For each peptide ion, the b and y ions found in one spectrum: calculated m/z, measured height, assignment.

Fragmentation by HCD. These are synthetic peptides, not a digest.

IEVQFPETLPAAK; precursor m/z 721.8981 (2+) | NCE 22
147.113 5 y_1
218.150 1 y_2
243.134 40 b_2
289.187 1 y_3
342.202 18 b_3
386.240 23 y_4
413.737 2 y_8(2+)
470.261 20 b_4
487.271 4 y_9(2+)
499.324 3 y_5
551.301 6 y_10(2+)
600.372 2 y_6
600.835 28 y_11(2+)
617.329 37 b_5
665.356 2 y_12(2+)
714.382 1 b_6
729.414 2 y_7
826.467 100 y_8
843.425 1 b_7
944.472 2 b_8
973.535 45 y_9
1057.556 6 b_9
1101.594 19 y_10
1200.662 11 y_11
1225.646 1 b_11
1296.683 1 b_12
1329.705 1 y_12

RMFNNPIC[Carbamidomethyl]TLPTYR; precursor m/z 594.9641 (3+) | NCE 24
175.119 6 y_1
268.645 7 y_4(2+)
332.155 17 b_5(2+)
380.682 26 b_6(2+)
437.224 10 b_7(2+)
455.726 9 y_7(2+)
517.239 2 b_8(2+)
536.283 64 y_4
549.260 2 b_4
560.795 8 y_9(2+)
567.763 5 b_9(2+)
649.367 10 y_5
663.303 100 b_5
750.414 22 y_6
873.440 13 b_7
910.445 95 y_7
1134.518 6 b_9

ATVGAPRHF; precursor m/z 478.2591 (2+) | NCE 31
166.086 3 y_1
173.092 23 b_2
272.160 1 b_3
278.653 4 y_4(2+)
303.145 4 y_2
314.172 4 y_5(2+)
329.182 5 b_4
342.682 9 y_6(2+)
392.217 27 y_7(2+)
395.720 1 b_8(2+)
400.219 1 b_5
442.741 6 y_8(2+)
459.246 2 y_3
556.299 44 y_4
627.336 12 y_5
653.373 1 b_7
684.358 100 y_6
783.426 38 y_7
790.432 1 b_8
884.474 2 y_8

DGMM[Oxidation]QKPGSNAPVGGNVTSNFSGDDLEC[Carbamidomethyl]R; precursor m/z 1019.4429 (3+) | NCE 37
173.056 13 b_2
175.119 41 y_1
304.096 36 b_3
335.150 68 y_2
451.132 30 b_4
464.192 14 y_3
549.730 6 y_9(2+)
567.239 10 b_11(2+)
577.276 100 y_4
579.190 18 b_5
692.303 84 y_5
707.285 12 b_6
807.330 16 y_6
864.352 48 y_7
951.384 100 y_8
1062.434 9 b_10
1098.452 45 y_9
1133.471 26 b_11
1175.522 5 y_23(2+)
1212.495 43 y_10
1230.524 5 b_12
1239.569 5 y_24(2+)
1299.527 55 y_11
1329.593 6 b_13
1400.575 71 y_12
1557.678 6 b_16
1670.708 8 y_15
1727.729 6 y_16

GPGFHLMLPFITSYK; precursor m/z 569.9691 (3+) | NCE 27
147.113 5 y_1
155.081 4 b_2
370.681 14 b_7(2+)
427.223 16 b_8(2+)
428.234 100 y_7(2+)
475.749 18 b_9(2+)
484.776 4 y_8(2+)
496.230 4 b_5
498.256 23 y_4
609.314 6 b_6
611.340 28 y_5
740.355 25 b_7
758.408 29 y_6
777.413 10 y_13(2+)
853.439 49 b_8
855.461 70 y_7
1097.560 9 b_10

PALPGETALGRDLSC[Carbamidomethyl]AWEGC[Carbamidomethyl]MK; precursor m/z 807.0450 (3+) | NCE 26
147.113 1 y_1
169.097 28 b_2
278.153 1 y_2
282.181 23 b_3
379.234 1 b_4
436.255 1 b_5
495.205 3 y_4
521.201 1 y_8(2+)
624.248 1 y_5
769.885 1 b_15(2+)
785.334 1 y_13(2+)
810.327 1 y_6
841.876 1 y_14(2+)
877.395 2 y_15(2+)
898.443 1 b_17(2+)
927.918 4 y_16(2+)
992.440 1 y_17(2+)
1020.950 6 y_18(2+)
1069.477 100 y_19(2+)
1126.019 8 y_20(2+)
1128.427 1 y_9
1161.537 5 y_21(2+)
1241.511 1 y_10

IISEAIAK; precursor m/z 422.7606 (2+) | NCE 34
147.113 17 y_1
218.150 58 y_2
227.175 14 b_2
314.207 1 b_3
331.234 21 y_3
402.271 24 y_4
514.287 3 b_5
531.314 6 y_5
618.346 100 y_6
731.430 26 y_7

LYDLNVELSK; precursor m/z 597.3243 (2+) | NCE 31
147.113 12 y_1
234.145 12 y_2
277.155 22 b_2
347.229 16 y_3
392.182 25 b_3
476.271 22 y_4
575.340 12 y_5
689.383 26 y_6
802.467 25 y_7
917.494 100 y_8
1080.557 26 y_9

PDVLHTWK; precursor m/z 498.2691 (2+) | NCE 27
147.113 34 y_1
213.087 94 b_2
312.155 54 b_3
333.192 25 y_2
392.229 13 y_6(2+)
425.239 12 b_4
434.240 29 y_3
449.743 12 y_7(2+)
562.298 17 b_5
571.299 52 y_4
663.346 15 b_6
684.383 56 y_5
783.451 64 y_6
849.425 16 b_7
898.478 100 y_7

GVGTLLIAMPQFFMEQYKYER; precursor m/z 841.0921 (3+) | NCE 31
157.097 7 b_2
175.119 10 y_1
214.119 4 b_3
304.162 4 y_2
315.166 5 b_4
428.250 6 b_5
467.225 7 y_3
541.334 5 b_6
595.320 3 y_4
654.419 3 b_7
720.834 5 y_10(2+)
758.383 4 y_5
784.864 4 y_11(2+)
833.390 100 y_12(2+)
886.442 6 y_6
898.910 23 y_13(2+)
934.429 18 y_14(2+)
990.971 20 y_15(2+)
1015.484 7 y_7
1047.513 13 y_16(2+)
1146.525 9 y_8
1293.593 11 y_9
1440.662 10 y_10
1665.773 15 y_12

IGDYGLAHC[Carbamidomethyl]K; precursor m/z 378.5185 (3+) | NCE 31
147.113 7 y_1
171.113 9 b_2
222.605 3 y_3(2+)
258.123 5 y_4(2+)
286.140 2 b_3
307.143 55 y_2
314.665 6 y_5(2+)
343.176 15 y_6(2+)
424.708 39 y_7(2+)
444.202 43 y_3
449.203 1 b_4
482.221 10 y_8(2+)
506.225 4 b_5
510.732 15 y_9(2+)
515.240 55 y_4
628.324 25 y_5
685.345 100 y_6
848.408 20 y_7